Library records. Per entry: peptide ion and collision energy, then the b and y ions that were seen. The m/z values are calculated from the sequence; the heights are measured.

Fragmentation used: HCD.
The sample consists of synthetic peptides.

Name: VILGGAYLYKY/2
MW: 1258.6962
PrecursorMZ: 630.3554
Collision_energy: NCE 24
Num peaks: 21
182.081 60 y_1
213.160 529 b_2
310.176 110 y_2
326.244 80 b_3
383.265 20 b_4
473.239 60 y_3
511.324 20 b_6
524.279 170 y_9(2+)
539.818 20 b_10(2+)
580.821 20 y_10(2+)
586.324 40 y_4
674.387 30 b_7
749.387 50 y_5
787.471 50 b_8
820.424 20 y_6
877.445 90 y_7
934.467 420 y_8
950.535 80 b_9
1047.551 999 y_9
1078.630 20 b_10
1160.635 40 y_10

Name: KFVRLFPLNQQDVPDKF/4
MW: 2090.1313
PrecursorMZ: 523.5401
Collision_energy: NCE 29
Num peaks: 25
166.086 180 y_1
253.634 190 y_4(2+)
294.181 140 y_2
303.168 30 y_5(2+)
372.562 60 b_9(3+)
396.250 260 b_6(2+)
409.208 60 y_3
415.249 130 b_10(3+)
424.711 20 y_7(2+)
444.776 220 b_7(2+)
457.935 30 b_11(3+)
496.277 60 b_12(3+)
501.318 400 b_8(2+)
506.261 999 y_4
558.340 450 b_9(2+)
605.329 160 y_5
622.369 250 b_10(2+)
686.398 50 b_11(2+)
720.356 210 y_6
743.912 380 b_12(2+)
791.493 80 b_6
793.446 20 b_13(2+)
848.415 40 y_7
1001.629 30 b_8
1115.672 20 b_9

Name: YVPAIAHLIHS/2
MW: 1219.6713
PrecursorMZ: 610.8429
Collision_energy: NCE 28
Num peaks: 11
243.109 30 y_2
263.139 70 b_2
395.732 20 y_7(2+)
431.251 20 y_8(2+)
479.777 999 y_9(2+)
529.311 10 y_10(2+)
606.336 30 y_5
677.373 40 y_6
790.457 30 y_7
861.494 10 y_8
958.547 140 y_9

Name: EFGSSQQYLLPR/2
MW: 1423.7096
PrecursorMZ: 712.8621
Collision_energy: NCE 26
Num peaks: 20
175.119 60 y_1
272.172 999 y_2
277.118 80 b_2
334.140 30 b_3
385.256 579 y_3
421.172 20 b_4
498.340 250 y_4
502.780 20 y_8(2+)
636.262 10 b_6
648.341 40 y_11(2+)
661.403 340 y_5
764.321 40 b_7
789.462 340 y_6
917.520 210 y_7
927.384 30 b_8
1004.552 260 y_8
1040.468 50 b_9
1091.584 120 y_9
1148.606 360 y_10
1153.552 50 b_10

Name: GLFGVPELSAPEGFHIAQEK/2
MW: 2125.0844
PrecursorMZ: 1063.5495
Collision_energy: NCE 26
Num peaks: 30
171.113 20 b_2
318.181 60 b_3
375.203 470 b_4
404.214 30 y_3
474.271 410 b_5
475.251 150 y_4
571.324 20 b_6
588.335 50 y_5
657.328 20 y_12(2+)
700.366 20 b_7
713.870 40 y_13(2+)
725.394 70 y_6
813.451 60 b_8
826.918 999 y_15(2+)
872.462 30 y_7
876.452 40 y_16(2+)
900.483 30 b_9
904.963 50 y_17(2+)
929.484 60 y_8
971.520 60 b_10
978.497 60 y_18(2+)
1058.526 10 y_9
1155.579 440 y_10
1226.616 130 y_11
1313.648 200 y_12
1426.733 70 y_13
1538.764 10 b_15
1555.775 30 y_14
1651.848 20 b_16
1652.828 889 y_15

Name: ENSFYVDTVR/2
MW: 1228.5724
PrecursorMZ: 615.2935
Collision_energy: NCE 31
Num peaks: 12
175.119 110 y_1
244.093 130 b_2
274.187 40 y_2
331.125 70 b_3
375.235 240 y_3
376.701 10 y_6(2+)
490.262 390 y_4
589.330 669 y_5
752.394 999 y_6
899.462 320 y_7
986.494 410 y_8
1100.537 10 y_9

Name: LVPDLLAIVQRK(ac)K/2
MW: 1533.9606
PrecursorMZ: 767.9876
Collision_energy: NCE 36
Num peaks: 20
147.113 100 y_1
213.160 80 b_2
317.218 50 y_2
407.269 20 y_6(2+)
442.787 60 y_7(2+)
473.319 80 y_3
499.329 70 y_8(2+)
555.872 210 y_9(2+)
601.378 210 y_4
613.385 80 y_10(2+)
661.911 959 y_11(2+)
700.446 599 y_5
711.446 30 y_12(2+)
722.445 20 b_7
813.531 549 y_6
884.568 999 y_7
997.652 430 y_8
1110.736 210 y_9
1225.763 160 y_10
1322.815 549 y_11

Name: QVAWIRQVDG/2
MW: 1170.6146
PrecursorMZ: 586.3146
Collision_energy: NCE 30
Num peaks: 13
191.066 150 y_2
228.134 280 b_2
290.135 20 y_3
299.171 190 b_3
437.233 30 y_7(2+)
485.251 30 b_4
574.294 330 y_5
687.378 450 y_6
754.436 70 b_6
873.458 350 y_7
882.494 30 b_7
944.495 999 y_8
1043.563 50 y_9

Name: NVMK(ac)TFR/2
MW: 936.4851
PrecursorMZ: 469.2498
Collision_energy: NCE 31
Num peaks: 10
175.119 80 y_1
214.119 170 b_2
297.174 20 y_4(2+)
322.187 50 y_2
345.159 20 b_3
362.694 80 y_5(2+)
423.235 160 y_3
593.341 320 y_4
724.381 999 y_5
823.449 20 y_6

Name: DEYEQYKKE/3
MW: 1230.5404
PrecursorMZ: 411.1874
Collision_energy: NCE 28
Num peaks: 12
148.060 320 y_1
245.077 210 b_2
276.155 170 y_2
284.160 50 y_4(2+)
348.190 60 y_5(2+)
408.140 10 b_3
412.711 450 y_6(2+)
494.243 999 y_7(2+)
558.764 50 y_8(2+)
567.314 170 y_4
695.372 160 y_5
824.415 90 y_6

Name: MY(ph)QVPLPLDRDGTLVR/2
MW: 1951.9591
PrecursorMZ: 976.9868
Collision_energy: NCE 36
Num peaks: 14
175.119 430 y_1
375.077 290 b_2
503.136 669 b_3
545.341 579 y_5
571.320 340 y_10(2+)
602.204 150 b_4
660.367 80 y_6
676.388 999 y_12(2+)
725.922 40 y_13(2+)
789.952 40 y_14(2+)
816.469 50 y_7
1141.632 50 y_10
1351.769 40 y_12
1408.633 140 b_11